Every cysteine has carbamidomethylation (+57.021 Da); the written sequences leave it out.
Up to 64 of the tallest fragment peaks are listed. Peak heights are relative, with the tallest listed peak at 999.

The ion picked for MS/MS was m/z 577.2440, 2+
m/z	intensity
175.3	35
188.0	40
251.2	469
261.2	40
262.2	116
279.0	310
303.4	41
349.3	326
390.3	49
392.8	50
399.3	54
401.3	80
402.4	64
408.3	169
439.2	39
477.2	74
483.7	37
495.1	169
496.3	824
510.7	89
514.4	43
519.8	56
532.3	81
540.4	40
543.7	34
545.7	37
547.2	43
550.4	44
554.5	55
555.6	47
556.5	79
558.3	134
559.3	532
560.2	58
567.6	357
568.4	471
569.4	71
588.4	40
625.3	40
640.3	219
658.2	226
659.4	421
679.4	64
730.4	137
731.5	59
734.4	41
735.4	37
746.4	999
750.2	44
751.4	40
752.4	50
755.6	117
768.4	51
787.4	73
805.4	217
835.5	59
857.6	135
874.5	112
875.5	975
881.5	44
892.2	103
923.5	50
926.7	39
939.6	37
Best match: DYESYFSSR [99%]
Mods: none
Chemical formula: C51H68N12O19
Monoisotopic mass: 1152.4724 Da
Precursor mass error: +0.9 ppm
Backbone bonds with an ion: 7 of 8
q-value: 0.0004
Organism: Saccharomyces cerevisiae
Precursor neutral mass: 1152.473 Da
Fragment matches: 746.4 y6, 875.5 y7, 496.3 y4, 568.4 precursor-H2O^2, 251.2 a2, 659.4 y5, 349.3 y3, 279.0 b2, 658.2 b5, 640.3 b5-H2O, 805.4 b6, 408.3 b3, 495.1 b4, 262.2 y2, 874.5 b7-H2O, 892.2 b7, 510.7 y8-H2O^2, 477.2 b4-H2O, 787.4 b6-H2O, 261.2 b2-H2O, 175.3 y1

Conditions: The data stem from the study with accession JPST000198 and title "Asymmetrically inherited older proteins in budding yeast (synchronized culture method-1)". The analysed material came from Saccharomyces cerevisiae. Sample details: material: mother cells; treatment: alpha-factor synchronization; time: one cell cycle after G1 release; fraction: fraction 2. Digest: trypsin. For these measurements the instrument was LTQ Orbitrap. Fragment tolerance: 0.5 m/z.